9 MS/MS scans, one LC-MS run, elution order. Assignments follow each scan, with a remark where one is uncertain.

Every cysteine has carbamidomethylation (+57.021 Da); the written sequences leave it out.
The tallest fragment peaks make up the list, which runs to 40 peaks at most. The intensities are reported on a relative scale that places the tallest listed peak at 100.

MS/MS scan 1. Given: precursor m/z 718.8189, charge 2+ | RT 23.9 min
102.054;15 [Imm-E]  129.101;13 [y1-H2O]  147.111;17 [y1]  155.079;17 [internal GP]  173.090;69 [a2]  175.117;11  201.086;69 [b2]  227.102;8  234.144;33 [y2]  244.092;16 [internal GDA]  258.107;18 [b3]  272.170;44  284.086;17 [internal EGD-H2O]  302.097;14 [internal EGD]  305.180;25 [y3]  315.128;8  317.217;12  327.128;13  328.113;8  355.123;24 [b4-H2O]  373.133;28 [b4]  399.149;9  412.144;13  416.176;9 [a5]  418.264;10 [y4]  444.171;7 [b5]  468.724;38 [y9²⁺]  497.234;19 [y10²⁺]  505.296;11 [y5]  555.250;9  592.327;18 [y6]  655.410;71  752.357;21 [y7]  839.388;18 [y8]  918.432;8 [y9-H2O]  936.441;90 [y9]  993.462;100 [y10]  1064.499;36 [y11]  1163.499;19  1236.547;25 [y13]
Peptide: AEGDAGPSCSSLASK
Conf.: very strong

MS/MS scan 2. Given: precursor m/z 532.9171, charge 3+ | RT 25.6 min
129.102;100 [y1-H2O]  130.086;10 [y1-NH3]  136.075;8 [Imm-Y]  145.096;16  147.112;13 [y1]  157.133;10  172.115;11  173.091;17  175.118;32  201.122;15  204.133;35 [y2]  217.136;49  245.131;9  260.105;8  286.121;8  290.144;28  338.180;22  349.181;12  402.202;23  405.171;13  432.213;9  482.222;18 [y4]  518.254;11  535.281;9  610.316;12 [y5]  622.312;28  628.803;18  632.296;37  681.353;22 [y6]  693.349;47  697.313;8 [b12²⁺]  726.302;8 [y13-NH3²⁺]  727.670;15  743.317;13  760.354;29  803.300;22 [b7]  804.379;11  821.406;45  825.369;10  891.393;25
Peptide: KEDADEDIAKYDGK
Conf.: strong
Probable co-eluting peptide: MLQASSVSSR [z=2] - 175.12 y1, 245.13 b2, 349.18 y3, 535.28 y5, 622.31 y6, 693.35 y7, 821.41 y8

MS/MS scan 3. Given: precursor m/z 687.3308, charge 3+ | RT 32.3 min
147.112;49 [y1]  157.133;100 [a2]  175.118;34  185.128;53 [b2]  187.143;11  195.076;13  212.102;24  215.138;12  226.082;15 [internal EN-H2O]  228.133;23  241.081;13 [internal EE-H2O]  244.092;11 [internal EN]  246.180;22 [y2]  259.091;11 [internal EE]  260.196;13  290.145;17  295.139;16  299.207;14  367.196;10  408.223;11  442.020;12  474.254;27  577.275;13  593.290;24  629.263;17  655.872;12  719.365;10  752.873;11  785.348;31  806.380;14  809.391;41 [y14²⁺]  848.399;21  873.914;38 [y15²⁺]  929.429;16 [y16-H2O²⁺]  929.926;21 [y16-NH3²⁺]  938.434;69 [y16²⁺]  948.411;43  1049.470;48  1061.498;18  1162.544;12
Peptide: ALEENQSEALRNSNEEVK
Conf.: strong

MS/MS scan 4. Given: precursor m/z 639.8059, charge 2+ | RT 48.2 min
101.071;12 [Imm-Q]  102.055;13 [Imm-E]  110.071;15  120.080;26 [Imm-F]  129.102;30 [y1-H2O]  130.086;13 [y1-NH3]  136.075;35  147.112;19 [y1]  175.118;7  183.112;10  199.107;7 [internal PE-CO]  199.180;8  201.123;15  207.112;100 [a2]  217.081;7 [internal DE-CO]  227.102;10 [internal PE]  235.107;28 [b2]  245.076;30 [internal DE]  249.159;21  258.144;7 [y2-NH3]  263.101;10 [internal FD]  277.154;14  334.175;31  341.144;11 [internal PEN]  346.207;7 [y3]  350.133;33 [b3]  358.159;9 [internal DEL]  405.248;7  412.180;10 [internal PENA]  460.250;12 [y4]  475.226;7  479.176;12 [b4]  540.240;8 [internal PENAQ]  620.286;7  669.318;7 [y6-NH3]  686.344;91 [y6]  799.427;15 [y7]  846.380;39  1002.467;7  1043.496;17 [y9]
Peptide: SFDELPENAQK with an M+1 precursor
Conf.: strong

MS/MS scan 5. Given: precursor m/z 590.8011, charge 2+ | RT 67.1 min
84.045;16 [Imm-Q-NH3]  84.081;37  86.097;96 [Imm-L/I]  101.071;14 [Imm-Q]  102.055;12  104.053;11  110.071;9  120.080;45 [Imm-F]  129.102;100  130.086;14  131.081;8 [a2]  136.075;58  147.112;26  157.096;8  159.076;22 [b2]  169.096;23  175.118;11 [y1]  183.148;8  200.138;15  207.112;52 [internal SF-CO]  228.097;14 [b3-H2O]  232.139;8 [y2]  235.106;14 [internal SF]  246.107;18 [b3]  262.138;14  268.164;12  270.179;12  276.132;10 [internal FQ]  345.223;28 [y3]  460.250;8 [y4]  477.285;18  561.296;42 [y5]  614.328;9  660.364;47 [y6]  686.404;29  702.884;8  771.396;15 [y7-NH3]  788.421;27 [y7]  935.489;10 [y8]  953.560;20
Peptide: TGSFQVTDLGR
Conf.: very strong

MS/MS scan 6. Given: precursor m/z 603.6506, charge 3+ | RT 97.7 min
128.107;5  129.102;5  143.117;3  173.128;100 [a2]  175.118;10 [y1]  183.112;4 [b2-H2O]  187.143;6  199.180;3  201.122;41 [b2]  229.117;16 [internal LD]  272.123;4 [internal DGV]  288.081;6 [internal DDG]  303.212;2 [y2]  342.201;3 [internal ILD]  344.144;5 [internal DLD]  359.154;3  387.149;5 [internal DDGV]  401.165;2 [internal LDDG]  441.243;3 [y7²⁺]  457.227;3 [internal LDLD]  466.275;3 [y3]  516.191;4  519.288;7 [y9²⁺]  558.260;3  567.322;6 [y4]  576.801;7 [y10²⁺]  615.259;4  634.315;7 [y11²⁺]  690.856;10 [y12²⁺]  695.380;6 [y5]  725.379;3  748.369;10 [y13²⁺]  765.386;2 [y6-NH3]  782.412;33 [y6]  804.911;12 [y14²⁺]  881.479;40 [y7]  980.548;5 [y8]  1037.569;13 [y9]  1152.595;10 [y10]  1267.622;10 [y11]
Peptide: SILDLDDGVVSQTYKR
Conf.: very strong

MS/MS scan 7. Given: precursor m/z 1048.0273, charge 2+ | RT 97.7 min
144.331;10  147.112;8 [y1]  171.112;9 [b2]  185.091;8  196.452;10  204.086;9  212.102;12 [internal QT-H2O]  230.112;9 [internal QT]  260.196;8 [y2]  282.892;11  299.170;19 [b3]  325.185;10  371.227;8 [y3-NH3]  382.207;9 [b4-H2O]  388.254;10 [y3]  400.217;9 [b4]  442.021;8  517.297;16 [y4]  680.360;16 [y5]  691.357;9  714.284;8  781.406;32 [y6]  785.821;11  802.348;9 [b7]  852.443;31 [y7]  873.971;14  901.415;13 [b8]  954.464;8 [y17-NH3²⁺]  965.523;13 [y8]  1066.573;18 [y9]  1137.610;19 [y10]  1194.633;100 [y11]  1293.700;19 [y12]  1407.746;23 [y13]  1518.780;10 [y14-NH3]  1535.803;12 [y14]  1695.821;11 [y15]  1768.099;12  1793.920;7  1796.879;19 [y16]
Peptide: AVQTCQNVGATIATYEQLK
Conf.: very strong

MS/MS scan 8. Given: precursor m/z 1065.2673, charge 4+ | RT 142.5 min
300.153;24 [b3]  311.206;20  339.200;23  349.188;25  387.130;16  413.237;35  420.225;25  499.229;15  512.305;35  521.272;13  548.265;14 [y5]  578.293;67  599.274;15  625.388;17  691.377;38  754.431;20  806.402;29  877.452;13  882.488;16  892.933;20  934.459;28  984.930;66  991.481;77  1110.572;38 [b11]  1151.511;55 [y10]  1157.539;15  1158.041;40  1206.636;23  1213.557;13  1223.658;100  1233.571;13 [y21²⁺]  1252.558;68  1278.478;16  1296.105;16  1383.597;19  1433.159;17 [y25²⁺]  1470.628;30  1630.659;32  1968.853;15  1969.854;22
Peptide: AVENINSTIAPALVGQDVSVVEQERIDQMM(+15.99)LDLDGTENK
Conf.: weak

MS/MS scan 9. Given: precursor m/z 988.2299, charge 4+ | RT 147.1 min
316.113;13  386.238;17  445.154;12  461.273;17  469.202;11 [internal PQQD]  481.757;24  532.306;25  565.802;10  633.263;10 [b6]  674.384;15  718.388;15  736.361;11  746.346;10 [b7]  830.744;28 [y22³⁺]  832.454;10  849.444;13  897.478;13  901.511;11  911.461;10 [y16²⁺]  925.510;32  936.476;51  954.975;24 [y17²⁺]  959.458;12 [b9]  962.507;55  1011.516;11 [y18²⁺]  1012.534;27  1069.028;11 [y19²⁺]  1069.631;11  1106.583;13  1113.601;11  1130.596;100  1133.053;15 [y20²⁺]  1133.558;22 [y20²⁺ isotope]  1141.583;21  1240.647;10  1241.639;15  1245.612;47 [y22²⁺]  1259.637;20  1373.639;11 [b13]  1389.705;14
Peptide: SQMTGQINVEVDASPQQDLSAVMAEIREQYENVAAK
Conf.: strong
Probable co-eluting peptide: YVASLLGGAVTEVEEGEEPAPFWASLGGK [z=3] - 461.27 y5, 532.31 y6, 718.39 y7, 832.45 b9, 962.51 y9, 1130.60 y11, 1259.64 y12

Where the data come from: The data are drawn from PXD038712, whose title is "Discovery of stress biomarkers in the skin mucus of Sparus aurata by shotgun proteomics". The biological material was derived from Sparus aurata. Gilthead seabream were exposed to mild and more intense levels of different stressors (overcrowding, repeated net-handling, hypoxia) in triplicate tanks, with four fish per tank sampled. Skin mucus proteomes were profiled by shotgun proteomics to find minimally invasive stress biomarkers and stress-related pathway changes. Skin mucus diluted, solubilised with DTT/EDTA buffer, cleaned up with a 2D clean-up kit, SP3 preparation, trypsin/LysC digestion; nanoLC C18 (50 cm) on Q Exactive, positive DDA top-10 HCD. Experimental condition: material: skin mucus; treatment: hypoxia. The protease used was trypsin. MS used: Q Exactive.